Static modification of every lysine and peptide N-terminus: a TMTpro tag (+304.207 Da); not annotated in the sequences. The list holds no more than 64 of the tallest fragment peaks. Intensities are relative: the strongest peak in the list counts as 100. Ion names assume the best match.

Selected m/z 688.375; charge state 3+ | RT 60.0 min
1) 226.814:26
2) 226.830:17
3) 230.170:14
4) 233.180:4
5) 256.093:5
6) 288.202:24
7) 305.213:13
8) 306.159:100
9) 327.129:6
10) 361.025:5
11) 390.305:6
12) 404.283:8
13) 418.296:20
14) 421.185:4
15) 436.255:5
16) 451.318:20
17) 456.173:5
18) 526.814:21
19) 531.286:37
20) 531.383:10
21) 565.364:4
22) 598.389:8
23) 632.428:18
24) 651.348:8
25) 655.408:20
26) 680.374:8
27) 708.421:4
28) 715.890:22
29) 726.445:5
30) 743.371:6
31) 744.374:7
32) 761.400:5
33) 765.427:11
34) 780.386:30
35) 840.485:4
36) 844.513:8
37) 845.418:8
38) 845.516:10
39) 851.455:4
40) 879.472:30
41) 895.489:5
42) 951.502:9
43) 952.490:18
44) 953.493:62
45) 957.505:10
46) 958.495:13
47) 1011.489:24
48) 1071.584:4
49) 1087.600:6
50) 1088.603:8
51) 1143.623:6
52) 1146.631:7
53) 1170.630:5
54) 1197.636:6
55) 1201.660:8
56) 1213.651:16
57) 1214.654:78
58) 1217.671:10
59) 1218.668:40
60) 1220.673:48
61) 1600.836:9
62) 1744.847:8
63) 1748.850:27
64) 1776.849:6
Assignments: 305.21 whole tag, 306.16 y2, 421.19 y3, 526.81 b4 2+, 680.37 b7 2+, 715.89 b8 2+, 744.37 y7-NH3, 761.40 y7, 765.43 b9 2+, 879.47 b11 2+, 1011.49 y9
ID: AKEDYSGAVLDMR [99%]
Modified residues: only the fixed ones | Chemical formula: C77[13C]14H149N19[15N]4O28S | Matched intensity: 24% | Bond coverage: 7 of 12 | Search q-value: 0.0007 | From protein: Serine protease, subtilase family (Bd1444, Q6MN19) | Position in protein: 913-925
Probable second peptide in the scan: MTNEVGDTANAGFK, charge 3, m/z 688.36; its peaks: 451.32 y1, 598.39 y2, 651.35 b3, 655.41 y3, 726.45 y4, 780.39 b4, 840.49 y5

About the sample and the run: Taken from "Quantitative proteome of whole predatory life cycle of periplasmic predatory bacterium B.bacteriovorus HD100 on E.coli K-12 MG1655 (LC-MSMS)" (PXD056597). The specimen is from Bdellovibrio bacteriovorus HD100. Proteins were digested with trypsin. Spectrometer: Orbitrap Fusion Lumos.